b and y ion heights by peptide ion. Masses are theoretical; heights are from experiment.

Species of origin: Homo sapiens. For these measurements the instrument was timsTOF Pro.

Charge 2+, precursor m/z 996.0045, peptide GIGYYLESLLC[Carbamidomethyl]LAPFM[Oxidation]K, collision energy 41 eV
538.269	58	y_4
554.261	47	b_5
609.307	82	y_5
667.345	100	b_6
722.391	73	y_6
796.388	67	b_7
882.421	85	y_7
883.420	95	b_8
995.505	77	y_8
996.504	79	b_9
1109.588	40	b_10
1195.621	92	y_10

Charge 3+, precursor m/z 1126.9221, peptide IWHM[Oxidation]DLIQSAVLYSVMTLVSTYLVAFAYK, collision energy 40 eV
528.282	47	y_4
606.298	100	b_10++
698.387	54	y_6
811.471	93	y_7
837.421	7	b_14++
925.460	64	b_7
974.535	46	y_8
1075.582	76	y_9
1152.592	56	b_20++
1162.614	54	y_10
1163.624	35	y_21++
1499.776	84	b_26++

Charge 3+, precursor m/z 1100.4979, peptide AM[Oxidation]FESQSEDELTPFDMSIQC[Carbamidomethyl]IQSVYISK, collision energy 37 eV
347.229	25	y_3
495.191	11	b_4
510.292	45	y_4
582.223	20	b_5
613.316	50	y_10++
696.393	14	y_6
710.281	25	b_6
778.894	42	y_13++
824.451	20	y_7
926.356	18	b_8
937.535	23	y_8
958.468	100	y_16++
1008.992	21	y_17++
1097.566	30	y_9
1170.426	25	b_10
1225.625	22	y_10
1283.510	4	b_11
1384.557	30	b_12

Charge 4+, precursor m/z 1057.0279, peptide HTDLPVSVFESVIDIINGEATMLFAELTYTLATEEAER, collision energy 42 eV
467.225	40	b_4
498.761	100	b_9++
504.241	35	y_4
563.282	32	b_10++
564.278	65	b_5
606.798	71	b_11++
633.284	58	y_5
642.309	35	y_11++
656.333	40	b_12++
663.346	47	b_6
712.875	36	b_13++
734.332	60	y_6
750.378	28	b_7
770.388	71	b_14++
805.369	39	y_7
826.930	37	b_15++
849.446	8	b_8
872.425	24	y_15++
883.472	57	b_16++
918.453	10	y_8
940.494	41	b_17++
969.004	43	b_18++
994.488	22	y_17++
996.515	25	b_9
1019.500	48	y_9
1125.557	40	b_10
1173.562	31	y_21++
1182.564	30	y_10
1212.589	39	b_11
1283.611	31	y_11
1287.126	15	y_23++
1311.658	36	b_12
1424.742	25	b_13
1539.769	42	b_14

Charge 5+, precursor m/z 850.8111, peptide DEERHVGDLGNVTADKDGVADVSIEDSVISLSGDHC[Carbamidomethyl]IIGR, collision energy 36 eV
345.224	40	y_3
383.678	15	b_6++
469.702	42	b_8++
507.743	71	y_9++
526.244	36	b_9++
530.221	35	b_4
554.755	71	b_10++
607.801	50	y_11++
611.776	47	b_11++
618.339	5	y_5
661.310	35	b_12++
664.343	92	y_12++
711.834	54	b_13++
713.877	47	y_13++
755.398	41	y_6
757.393	52	y_14++
766.348	46	b_6
814.907	51	y_15++
879.428	11	y_16++
926.427	36	b_17++
935.970	71	y_17++
979.486	100	y_18++
1014.479	18	y_9
1097.504	41	b_21++
1108.502	35	b_10
1122.052	73	y_21++
1190.554	23	b_23++
1214.595	27	y_11
1247.096	45	b_24++
1311.618	34	b_25++

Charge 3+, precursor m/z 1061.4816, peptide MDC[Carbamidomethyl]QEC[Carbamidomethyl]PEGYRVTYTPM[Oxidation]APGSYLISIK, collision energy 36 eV
260.197	75	y_2
347.229	80	y_3
407.105	100	b_3
460.313	54	y_4
535.164	70	b_4
646.850	19	y_12++
664.207	76	b_5
697.373	80	y_13++
763.297	72	b_12++
778.905	68	y_14++
813.821	40	b_13++
824.237	70	b_6
878.963	28	y_16++
945.876	66	b_15++
957.014	37	y_17++
977.567	47	y_9
1038.545	53	y_18++
1050.333	7	b_8
1067.056	55	y_19++
1067.921	41	b_17++
1103.439	32	b_18++
1131.577	50	y_20++
1180.104	45	y_21++
1292.692	34	y_12
1388.670	70	y_24++
1525.587	18	b_12

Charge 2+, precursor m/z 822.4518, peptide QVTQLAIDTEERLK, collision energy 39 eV
228.134	71	b_2
457.241	49	b_4
545.341	28	y_4
570.325	66	b_5
641.362	36	b_6
754.446	26	b_7
775.431	100	y_6
869.473	31	b_8
890.458	74	y_7
1003.542	51	y_8
1074.579	40	y_9
1187.663	61	y_10
1315.722	12	y_11
1416.769	29	y_12

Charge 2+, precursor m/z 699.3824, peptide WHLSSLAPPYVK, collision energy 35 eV
324.146	8	b_2
437.230	11	b_3
506.297	10	y_4
611.294	54	b_5
674.387	100	y_6
724.378	14	b_6
787.471	6	y_7